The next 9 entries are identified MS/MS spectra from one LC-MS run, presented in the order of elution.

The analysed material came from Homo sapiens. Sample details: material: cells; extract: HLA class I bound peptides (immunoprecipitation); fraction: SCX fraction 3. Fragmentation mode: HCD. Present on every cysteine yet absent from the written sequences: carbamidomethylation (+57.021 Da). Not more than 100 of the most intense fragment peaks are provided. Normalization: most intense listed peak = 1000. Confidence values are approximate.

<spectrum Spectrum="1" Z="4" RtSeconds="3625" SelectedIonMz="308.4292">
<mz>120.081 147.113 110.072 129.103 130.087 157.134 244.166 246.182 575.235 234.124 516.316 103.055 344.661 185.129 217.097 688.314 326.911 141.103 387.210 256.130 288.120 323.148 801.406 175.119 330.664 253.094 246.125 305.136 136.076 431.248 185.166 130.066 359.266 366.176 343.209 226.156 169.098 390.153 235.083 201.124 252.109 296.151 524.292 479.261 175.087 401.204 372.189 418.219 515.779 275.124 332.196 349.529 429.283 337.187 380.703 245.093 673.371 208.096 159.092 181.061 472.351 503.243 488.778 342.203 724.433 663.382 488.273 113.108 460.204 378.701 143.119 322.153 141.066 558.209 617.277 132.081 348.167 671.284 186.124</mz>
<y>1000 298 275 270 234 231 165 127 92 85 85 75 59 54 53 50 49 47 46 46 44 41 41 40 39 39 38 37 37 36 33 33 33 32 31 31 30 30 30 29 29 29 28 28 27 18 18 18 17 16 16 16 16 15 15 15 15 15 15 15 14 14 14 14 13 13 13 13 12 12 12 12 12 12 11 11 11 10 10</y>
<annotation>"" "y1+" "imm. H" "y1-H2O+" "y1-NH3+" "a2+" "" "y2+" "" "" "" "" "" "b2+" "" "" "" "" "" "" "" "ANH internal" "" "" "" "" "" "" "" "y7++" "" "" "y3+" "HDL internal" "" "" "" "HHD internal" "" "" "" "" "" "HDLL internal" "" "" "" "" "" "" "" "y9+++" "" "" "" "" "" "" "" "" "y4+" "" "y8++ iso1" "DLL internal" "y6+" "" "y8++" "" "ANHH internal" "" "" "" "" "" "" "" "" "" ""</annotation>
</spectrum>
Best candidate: ALANHHDLLVK
Probability correct: 0.99
Molecular formula: C55H91N17O15
Mass error: -0.3 ppm
Backbone bonds with an ion: 8 of 10
Observed mass: 1229.688 Da

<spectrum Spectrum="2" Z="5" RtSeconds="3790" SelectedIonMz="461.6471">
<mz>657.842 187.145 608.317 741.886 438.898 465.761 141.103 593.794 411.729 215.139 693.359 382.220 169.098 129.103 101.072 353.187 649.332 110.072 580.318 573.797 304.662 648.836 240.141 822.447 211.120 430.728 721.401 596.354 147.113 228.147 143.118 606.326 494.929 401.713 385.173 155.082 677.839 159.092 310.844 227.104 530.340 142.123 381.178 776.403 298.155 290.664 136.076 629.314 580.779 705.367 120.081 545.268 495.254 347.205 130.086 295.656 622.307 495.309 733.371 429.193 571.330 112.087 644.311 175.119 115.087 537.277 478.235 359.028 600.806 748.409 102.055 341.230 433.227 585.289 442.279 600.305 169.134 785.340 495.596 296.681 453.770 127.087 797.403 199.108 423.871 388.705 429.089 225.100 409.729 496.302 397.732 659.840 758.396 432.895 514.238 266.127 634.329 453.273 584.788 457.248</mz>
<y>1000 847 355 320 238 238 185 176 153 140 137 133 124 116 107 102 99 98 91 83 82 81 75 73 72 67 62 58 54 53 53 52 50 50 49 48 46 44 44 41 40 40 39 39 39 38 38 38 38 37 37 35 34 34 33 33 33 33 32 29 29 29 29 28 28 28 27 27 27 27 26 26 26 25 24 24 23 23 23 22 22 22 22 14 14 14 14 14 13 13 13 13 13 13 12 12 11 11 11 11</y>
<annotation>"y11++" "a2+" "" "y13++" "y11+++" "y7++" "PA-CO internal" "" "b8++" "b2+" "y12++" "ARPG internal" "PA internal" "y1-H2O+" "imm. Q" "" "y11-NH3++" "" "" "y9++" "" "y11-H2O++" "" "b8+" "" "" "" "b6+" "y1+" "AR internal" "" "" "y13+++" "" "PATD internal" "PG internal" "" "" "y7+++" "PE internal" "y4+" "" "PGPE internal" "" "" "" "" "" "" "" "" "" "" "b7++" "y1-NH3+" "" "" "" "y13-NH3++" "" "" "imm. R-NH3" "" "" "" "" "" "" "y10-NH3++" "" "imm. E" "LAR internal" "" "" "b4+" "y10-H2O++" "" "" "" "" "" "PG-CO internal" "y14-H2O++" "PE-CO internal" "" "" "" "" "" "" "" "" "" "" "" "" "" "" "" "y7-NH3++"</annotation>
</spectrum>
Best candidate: TLARPGPEPAPATDERDRVQK
Probability correct: 0.99
Molecular formula: C97H162N32O33
Mass error: +0.4 ppm
Backbone bonds with an ion: 11 of 20
Observed mass: 2303.199 Da

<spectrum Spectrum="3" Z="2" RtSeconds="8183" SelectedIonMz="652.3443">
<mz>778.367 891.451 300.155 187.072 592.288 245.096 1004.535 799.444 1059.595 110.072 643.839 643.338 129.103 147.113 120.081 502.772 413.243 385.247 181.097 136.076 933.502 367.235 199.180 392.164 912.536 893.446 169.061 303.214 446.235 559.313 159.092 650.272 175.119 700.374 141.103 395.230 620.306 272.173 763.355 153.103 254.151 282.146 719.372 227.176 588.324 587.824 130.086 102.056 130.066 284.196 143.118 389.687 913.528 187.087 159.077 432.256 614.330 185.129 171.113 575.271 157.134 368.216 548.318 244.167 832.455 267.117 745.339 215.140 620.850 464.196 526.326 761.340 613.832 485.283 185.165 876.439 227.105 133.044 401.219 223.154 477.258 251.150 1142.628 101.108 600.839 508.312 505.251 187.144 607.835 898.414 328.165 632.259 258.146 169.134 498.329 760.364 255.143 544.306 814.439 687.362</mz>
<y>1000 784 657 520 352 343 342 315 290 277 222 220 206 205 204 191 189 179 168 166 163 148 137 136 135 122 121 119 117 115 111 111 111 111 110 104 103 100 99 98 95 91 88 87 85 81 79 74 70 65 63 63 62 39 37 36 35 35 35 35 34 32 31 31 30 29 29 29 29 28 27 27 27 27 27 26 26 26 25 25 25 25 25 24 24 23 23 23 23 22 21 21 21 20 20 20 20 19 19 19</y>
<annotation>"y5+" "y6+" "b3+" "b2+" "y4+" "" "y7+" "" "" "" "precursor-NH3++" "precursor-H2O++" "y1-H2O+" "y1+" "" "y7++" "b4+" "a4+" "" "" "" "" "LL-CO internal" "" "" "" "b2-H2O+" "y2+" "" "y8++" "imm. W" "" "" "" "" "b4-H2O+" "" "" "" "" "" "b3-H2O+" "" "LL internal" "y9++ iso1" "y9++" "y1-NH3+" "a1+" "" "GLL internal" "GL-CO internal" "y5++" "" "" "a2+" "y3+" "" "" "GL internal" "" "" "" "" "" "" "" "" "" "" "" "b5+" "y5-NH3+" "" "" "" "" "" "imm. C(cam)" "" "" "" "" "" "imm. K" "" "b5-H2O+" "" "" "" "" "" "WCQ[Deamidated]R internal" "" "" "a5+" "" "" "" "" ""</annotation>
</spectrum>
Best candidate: EGLLLWCQ[Deamidated]RK
Probability correct: 0.99
Molecular formula: C58H94N16O16S
Mass error: -1.1 ppm
Backbone bonds with an ion: 9 of 9
Observed mass: 1302.674 Da

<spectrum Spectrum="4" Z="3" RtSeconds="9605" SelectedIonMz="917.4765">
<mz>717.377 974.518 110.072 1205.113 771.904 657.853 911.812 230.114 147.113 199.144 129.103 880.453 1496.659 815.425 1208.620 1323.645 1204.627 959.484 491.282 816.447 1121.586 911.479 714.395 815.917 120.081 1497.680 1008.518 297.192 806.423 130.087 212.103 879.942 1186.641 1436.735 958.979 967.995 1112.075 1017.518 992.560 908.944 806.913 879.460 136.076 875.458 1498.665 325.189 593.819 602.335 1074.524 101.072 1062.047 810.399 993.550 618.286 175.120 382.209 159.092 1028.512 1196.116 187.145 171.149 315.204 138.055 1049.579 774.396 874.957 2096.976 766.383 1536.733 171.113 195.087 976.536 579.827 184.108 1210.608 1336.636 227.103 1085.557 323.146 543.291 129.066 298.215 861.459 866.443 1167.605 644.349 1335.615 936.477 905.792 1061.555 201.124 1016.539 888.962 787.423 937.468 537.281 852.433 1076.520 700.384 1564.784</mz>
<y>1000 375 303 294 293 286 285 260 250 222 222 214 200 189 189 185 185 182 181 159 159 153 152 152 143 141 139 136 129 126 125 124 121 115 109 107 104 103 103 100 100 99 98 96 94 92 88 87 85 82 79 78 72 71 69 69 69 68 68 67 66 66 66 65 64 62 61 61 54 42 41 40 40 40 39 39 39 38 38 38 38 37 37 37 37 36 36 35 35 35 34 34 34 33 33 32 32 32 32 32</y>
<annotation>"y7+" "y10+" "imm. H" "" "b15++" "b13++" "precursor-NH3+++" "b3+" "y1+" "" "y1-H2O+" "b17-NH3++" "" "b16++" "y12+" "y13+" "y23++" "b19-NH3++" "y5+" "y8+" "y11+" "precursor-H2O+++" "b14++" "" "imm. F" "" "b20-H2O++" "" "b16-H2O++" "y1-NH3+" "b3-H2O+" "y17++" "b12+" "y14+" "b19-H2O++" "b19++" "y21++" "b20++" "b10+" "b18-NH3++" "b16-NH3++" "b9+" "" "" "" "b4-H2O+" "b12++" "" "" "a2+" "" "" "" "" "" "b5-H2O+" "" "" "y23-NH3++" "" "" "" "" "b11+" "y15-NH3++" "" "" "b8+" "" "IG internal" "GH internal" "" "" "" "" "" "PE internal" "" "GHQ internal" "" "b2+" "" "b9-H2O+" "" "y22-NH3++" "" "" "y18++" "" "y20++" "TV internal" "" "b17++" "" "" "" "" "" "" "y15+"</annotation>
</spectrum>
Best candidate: AGTIGQTHLLGHQLDSFGTVPESGSLK
Probability correct: 0.99
Molecular formula: C120H192N34O40
Mass error: +1.5 ppm
Backbone bonds with an ion: 19 of 26
Observed mass: 2749.408 Da

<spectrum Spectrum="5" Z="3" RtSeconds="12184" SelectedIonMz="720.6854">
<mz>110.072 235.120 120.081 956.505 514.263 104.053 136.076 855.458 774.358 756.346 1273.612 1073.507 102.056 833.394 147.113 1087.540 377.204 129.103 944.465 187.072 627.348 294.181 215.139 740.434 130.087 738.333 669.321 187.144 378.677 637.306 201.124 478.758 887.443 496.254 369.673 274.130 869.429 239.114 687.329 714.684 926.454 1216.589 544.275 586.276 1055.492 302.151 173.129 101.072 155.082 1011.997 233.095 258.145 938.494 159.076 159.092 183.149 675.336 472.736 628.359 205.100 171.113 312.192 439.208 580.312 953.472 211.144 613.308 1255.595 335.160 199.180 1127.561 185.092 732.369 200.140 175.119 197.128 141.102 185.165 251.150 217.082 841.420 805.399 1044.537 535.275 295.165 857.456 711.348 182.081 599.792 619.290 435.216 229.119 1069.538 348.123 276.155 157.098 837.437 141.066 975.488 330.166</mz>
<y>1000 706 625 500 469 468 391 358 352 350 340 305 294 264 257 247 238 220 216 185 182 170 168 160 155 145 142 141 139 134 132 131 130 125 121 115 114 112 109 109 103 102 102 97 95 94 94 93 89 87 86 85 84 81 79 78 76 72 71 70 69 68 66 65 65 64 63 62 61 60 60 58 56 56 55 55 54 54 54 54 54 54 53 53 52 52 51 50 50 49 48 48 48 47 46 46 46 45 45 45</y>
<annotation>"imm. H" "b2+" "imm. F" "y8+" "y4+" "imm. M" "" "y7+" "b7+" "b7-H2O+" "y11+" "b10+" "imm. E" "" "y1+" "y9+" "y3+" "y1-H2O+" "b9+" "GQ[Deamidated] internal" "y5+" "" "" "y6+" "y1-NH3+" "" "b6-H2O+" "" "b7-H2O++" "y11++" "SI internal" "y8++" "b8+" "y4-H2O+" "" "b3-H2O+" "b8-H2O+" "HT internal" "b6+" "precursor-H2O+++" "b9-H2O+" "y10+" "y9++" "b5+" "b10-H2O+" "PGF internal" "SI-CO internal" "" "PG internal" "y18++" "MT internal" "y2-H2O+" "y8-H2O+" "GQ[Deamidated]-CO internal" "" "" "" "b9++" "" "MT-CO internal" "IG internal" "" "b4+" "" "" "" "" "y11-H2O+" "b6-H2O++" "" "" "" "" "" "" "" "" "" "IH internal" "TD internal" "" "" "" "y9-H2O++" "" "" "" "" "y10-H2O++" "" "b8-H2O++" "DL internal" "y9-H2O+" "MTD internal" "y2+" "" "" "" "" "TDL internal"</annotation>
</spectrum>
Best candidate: HPGFFTSIGQ[Deamidated]MTDLIHTEK
Probability correct: 0.99
Molecular formula: C97H146N24O30S
Mass error: -0.6 ppm
Backbone bonds with an ion: 17 of 18
Observed mass: 2159.034 Da

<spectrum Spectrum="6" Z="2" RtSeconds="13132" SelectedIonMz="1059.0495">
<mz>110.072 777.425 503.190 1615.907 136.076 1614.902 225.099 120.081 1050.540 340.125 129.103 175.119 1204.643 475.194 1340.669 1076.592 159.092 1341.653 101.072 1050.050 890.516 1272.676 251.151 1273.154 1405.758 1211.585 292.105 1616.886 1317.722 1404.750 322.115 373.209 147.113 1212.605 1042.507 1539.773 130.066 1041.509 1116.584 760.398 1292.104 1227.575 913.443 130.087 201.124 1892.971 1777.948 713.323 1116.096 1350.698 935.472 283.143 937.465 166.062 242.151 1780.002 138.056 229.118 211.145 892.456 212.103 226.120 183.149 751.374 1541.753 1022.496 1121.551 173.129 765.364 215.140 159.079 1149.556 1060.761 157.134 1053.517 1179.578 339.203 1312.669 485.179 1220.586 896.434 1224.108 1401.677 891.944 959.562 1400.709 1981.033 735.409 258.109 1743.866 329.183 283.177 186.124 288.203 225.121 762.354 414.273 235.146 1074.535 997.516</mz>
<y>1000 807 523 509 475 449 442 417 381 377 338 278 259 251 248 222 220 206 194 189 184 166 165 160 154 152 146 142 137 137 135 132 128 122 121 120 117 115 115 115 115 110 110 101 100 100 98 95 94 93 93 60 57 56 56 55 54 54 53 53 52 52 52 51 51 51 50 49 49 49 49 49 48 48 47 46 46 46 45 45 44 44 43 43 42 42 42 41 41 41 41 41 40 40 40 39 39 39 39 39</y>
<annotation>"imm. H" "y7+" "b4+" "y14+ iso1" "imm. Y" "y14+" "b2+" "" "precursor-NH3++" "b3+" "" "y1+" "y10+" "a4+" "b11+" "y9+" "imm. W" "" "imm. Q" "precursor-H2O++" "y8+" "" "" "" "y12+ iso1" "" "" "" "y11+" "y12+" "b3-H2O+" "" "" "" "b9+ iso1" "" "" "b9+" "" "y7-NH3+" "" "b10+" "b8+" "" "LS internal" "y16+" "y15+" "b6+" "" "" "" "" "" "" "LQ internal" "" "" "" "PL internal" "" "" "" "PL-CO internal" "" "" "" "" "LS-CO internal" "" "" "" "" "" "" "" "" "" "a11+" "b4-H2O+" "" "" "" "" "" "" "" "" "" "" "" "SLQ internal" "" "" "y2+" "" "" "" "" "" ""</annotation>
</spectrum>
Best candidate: HSDYPLSLQWLPGTAYLR
Probability correct: 0.99
Molecular formula: C99H145N25O27
Mass error: +4.8 ppm
Backbone bonds with an ion: 11 of 17
Observed mass: 2116.084 Da

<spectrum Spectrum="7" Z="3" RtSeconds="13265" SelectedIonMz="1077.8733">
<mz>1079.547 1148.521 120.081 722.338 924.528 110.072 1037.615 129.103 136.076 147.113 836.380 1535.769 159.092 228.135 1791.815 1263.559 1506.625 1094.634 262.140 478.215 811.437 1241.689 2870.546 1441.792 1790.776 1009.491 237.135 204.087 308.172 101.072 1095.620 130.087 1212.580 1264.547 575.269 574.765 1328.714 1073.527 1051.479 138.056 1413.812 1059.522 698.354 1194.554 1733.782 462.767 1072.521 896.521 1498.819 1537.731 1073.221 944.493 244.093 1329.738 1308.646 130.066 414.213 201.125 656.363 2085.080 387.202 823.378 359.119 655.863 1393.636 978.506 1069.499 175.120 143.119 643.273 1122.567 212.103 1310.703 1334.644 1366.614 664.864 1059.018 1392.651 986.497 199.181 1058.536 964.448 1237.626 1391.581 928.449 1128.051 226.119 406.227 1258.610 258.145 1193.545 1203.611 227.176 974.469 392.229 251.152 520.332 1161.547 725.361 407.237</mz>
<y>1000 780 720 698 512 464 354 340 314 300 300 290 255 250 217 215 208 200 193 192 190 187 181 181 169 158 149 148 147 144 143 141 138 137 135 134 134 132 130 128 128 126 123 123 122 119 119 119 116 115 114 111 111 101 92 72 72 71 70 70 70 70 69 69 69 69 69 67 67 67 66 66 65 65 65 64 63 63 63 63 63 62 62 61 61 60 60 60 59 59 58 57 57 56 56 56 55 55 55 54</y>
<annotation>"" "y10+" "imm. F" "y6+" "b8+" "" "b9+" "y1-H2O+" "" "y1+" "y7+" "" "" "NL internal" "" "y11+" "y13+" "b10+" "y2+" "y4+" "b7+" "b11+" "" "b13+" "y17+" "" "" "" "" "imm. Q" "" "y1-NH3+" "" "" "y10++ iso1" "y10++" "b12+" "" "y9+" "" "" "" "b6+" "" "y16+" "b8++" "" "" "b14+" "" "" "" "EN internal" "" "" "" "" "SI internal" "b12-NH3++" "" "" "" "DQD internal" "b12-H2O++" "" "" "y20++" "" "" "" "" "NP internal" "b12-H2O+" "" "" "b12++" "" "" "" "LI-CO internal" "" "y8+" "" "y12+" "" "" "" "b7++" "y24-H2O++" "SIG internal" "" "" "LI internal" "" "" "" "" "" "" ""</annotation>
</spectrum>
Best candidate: LRQGENLILGFSIGGGIDQDPSQNPFSEDK
Probability correct: 0.99
Molecular formula: C140H219N39O49
Mass error: +4.2 ppm
Backbone bonds with an ion: 20 of 29
Observed mass: 3230.598 Da

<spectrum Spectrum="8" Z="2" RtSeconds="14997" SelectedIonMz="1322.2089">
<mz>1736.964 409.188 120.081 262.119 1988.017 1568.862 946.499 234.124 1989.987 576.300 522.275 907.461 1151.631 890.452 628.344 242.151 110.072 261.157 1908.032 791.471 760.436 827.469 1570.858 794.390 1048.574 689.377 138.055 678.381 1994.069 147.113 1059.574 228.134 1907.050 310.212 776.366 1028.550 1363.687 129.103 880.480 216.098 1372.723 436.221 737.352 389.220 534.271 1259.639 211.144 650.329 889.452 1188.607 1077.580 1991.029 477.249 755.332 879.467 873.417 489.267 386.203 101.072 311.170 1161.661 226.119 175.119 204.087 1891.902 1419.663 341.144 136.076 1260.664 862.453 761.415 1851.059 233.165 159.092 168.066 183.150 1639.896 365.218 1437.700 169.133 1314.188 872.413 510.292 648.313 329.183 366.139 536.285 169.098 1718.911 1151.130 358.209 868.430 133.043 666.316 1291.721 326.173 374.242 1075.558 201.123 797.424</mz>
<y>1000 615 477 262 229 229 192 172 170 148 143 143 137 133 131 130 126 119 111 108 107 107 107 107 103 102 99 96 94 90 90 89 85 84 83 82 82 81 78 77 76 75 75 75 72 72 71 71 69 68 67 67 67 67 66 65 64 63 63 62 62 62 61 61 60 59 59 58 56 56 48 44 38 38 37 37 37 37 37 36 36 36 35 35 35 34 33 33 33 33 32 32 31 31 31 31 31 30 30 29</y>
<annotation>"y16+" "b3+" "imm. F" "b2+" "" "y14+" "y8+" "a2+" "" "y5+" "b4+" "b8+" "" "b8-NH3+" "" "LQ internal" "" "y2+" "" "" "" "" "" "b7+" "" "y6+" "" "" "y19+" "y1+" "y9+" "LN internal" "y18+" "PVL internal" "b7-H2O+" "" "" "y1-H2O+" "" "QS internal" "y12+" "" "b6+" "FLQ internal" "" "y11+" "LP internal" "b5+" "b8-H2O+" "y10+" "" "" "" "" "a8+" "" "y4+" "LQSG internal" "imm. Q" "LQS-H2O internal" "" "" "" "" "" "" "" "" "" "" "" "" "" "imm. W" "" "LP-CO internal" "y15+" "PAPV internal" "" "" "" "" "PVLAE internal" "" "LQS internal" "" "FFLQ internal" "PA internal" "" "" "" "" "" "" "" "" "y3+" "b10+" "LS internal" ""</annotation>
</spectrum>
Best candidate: NFFLQSGLPAPVLAEIWALSDLNK
Probability correct: 0.99
Molecular formula: C125H191N29O34
Mass error: -2.9 ppm
Backbone bonds with an ion: 20 of 23
Observed mass: 2642.403 Da

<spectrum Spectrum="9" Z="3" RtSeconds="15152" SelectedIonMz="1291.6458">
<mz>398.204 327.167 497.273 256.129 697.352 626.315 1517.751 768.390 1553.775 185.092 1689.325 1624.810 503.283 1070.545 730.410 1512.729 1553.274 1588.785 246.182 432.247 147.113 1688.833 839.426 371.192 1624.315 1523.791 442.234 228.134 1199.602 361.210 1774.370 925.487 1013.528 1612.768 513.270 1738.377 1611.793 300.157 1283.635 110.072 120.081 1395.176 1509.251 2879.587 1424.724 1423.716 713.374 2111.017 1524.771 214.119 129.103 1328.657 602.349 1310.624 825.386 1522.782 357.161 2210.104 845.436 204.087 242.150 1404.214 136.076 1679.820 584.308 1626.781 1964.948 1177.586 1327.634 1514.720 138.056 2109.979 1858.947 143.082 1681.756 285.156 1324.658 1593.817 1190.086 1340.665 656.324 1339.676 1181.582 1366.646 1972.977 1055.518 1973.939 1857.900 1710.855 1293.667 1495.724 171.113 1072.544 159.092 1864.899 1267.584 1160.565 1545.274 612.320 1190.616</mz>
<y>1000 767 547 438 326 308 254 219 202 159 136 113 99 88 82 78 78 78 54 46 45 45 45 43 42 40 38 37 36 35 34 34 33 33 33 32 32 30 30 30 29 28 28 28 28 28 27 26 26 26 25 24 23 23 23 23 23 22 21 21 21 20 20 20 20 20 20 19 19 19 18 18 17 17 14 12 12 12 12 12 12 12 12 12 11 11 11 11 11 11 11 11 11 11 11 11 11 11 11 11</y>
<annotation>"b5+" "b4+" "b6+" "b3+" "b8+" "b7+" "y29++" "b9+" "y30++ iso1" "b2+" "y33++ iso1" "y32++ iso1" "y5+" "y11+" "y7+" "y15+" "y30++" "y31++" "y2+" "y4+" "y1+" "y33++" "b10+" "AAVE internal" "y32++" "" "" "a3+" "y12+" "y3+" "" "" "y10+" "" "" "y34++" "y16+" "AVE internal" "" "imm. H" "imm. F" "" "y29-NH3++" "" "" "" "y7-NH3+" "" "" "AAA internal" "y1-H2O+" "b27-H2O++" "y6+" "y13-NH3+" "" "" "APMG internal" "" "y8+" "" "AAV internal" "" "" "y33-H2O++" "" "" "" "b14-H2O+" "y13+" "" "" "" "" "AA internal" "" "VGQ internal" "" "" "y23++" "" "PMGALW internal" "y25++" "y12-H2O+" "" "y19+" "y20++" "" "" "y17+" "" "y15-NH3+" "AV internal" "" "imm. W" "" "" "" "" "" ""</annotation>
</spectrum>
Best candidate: [Acetyl]-AAAAAVEAAAPMGALWGLVHDFVVGQQEGPADQVAADVK
Probability correct: 0.99
Molecular formula: C172H266N46O54S
Mass error: -1.2 ppm
Backbone bonds with an ion: 28 of 38
Observed mass: 3871.916 Da